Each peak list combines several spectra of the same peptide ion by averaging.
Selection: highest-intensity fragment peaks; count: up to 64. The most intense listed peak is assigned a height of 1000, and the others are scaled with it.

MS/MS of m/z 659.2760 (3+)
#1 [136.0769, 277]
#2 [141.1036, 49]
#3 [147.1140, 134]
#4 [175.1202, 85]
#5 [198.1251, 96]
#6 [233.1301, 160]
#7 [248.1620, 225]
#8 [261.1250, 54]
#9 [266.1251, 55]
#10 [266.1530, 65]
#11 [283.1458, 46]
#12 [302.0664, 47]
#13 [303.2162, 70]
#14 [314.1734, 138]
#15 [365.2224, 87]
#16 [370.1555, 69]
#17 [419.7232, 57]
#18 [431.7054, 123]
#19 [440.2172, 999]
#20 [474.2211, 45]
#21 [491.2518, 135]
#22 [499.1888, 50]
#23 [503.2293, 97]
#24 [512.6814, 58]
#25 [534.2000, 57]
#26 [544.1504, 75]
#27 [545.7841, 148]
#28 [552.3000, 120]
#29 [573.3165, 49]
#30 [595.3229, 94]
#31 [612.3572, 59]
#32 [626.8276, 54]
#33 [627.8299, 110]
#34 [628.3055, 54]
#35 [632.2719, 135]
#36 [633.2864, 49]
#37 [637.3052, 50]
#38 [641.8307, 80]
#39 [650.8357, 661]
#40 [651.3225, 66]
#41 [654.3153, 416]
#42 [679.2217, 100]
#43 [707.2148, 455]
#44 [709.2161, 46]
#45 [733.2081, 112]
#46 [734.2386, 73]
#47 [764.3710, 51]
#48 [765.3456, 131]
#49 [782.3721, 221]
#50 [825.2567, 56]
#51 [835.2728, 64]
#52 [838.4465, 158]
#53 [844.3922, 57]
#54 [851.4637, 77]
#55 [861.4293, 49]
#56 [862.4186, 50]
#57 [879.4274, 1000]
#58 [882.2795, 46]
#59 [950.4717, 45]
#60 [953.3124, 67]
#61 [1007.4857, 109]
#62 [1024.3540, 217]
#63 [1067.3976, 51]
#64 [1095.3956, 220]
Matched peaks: y7 879.4274 | y7^2 440.2172 | y5 654.3153 | Imm-Y 136.0769 | y2 248.1620 | y6 782.3721 | int. PY-CO 233.1301 | y4 491.2518 | int. PQYNE 632.2719 | y1 147.1140 | y6-NH3 765.3456 | y7-NH3^2 431.7054 | y9 1007.4857 | int. PQYN 503.2293 | int. PY 261.1250 | y6-H2O 764.3710 | int. PQYNE iso1 633.2864 | y4-NH3 474.2211 | y8 950.4717
Matches:
1) YCHMACPYGAPQYNETK (secure, 99%)
Elemental formula: C86H122N22O26S3
From protein: Anaerobic dimethyl sulfoxide reductase chain B (dmsB, P18776)
Protein positions: 104-120
Residues whose order the peaks leave open: Y1-Y8, N14-E15

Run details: This sample is of Escherichia coli origin. Fragmentation was carried out by HCD.